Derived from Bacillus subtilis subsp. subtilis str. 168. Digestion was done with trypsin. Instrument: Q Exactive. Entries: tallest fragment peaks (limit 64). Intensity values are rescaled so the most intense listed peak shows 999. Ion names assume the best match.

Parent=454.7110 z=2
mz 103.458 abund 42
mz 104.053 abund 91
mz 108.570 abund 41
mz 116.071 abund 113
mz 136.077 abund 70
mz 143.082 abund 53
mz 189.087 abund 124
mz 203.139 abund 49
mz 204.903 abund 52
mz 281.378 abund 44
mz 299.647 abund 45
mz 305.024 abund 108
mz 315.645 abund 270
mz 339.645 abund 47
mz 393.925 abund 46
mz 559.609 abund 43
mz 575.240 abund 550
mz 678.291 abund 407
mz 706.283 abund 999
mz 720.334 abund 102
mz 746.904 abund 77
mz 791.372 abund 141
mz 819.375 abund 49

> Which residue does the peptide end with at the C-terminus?
Alanine, symbol A.

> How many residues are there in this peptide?
Its length is 8 residues.

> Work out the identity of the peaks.
203.14 is y2 | 720.33 is y6 | 189.09 is b2 | 575.24 is b5 | 706.28 is b6 | 678.29 is a6 | 104.05 is immonium M

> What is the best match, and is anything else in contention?
STDRDMIA
Conf.: strong